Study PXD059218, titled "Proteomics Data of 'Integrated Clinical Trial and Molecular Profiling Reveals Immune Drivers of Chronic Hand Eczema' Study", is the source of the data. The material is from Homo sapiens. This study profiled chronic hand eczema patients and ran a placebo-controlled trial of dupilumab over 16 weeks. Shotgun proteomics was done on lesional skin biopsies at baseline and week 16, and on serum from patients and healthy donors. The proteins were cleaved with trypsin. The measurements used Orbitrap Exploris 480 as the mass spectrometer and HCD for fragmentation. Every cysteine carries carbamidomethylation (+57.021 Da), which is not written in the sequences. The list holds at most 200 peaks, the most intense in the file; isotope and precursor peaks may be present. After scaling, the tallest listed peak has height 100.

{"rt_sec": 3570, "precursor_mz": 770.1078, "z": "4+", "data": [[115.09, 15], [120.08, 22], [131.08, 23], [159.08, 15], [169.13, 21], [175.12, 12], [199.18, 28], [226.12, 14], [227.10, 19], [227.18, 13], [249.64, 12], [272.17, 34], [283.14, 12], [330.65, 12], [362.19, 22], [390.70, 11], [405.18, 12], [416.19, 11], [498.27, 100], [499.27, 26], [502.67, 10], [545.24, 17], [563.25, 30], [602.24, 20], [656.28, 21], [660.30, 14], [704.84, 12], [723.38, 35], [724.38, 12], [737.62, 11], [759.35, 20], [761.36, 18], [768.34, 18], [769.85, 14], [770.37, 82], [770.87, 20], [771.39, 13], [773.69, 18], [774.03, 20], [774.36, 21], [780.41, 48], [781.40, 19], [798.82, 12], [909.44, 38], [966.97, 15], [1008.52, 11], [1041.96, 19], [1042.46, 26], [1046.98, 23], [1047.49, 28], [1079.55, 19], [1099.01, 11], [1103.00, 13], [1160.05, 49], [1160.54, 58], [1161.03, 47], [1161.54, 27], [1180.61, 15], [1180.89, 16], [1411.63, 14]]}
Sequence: SAAGFEPVPECSDGAIHSWAVEGPQPEPR
Conf.: very strong
Mods: only the fixed ones
Theoretical neutral mass: 3076.3985 Da
Precursor error: +1.2 ppm
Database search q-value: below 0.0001
Residues the ladder does not order: S1-A2, A3-E6, P9-E10, S12-W19, P24-Q25, P26-E27
Peak assignments:
* 120.08 = F immonium
* 131.08 = a2
* 159.08 = b2
* 175.12 = y1
* 226.12 = int PQ
* 227.10 = int EP
* 249.64 = y4^2+
* 272.17 = y2
* 283.14 = int GPQ
* 362.19 = y6^2+
* 390.70 = y7^2+
* 405.18 = int AGFE
* 416.19 = b5-H2O
* 498.27 = y4
* 499.27 = y4 isotope
* 545.24 = b6-H2O
* 563.25 = b6
* 660.30 = b7
* 723.38 = y6
* 724.38 = y6 isotope
* 773.69 = y21^3+
* 774.03 = y21^3+ isotope
* 774.36 = y21^3+ 2nd isotope
* 780.41 = y7
* 909.44 = y8
* 966.97 = y18^2+
* 1008.52 = y9
* 1046.98 = y19^2+
* 1047.49 = y19^2+ isotope
* 1079.55 = y10
* 1103.00 = y20-NH3^2+